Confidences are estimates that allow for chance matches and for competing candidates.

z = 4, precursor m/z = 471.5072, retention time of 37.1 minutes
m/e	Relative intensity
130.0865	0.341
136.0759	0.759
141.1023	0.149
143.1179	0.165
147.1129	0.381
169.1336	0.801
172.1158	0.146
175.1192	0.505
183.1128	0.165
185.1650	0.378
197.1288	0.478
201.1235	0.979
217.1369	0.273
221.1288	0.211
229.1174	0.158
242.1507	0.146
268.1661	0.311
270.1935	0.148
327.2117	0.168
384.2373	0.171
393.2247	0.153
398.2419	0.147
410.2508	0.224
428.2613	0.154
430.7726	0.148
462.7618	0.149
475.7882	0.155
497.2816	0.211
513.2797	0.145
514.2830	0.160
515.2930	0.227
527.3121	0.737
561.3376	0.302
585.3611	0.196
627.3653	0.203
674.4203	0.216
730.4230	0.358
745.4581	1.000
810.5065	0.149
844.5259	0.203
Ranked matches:
- RIGTSEDTYIRPLAYK	0.90
Calculated mass: 1881.9949 Da | Precursor error: +2.6 ppm | Matched intensity: 26% | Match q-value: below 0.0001 | Neutral mass: 1882.000 Da | Stretches of unproven order: R1-I2, E6-Y9, I10-Y15
Ion assignments: imm. Y at 136.0759; y1 at 147.1129; y6-NH3 at 730.4230; y1-NH3 at 130.0865; b5 at 515.2930; b4-H2O at 410.2508; b5-H2O at 497.2816; b3 at 327.2117; b4 at 428.2613; y7(2+) at 430.7726; b2 at 270.1935

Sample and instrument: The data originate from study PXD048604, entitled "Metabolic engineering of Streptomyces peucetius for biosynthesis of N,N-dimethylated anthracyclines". Sample origin: Streptomyces peucetius subsp. caesius. Protease used: trypsin. Mass spectrometer: Q Exactive HF. Fragmentation method: HCD.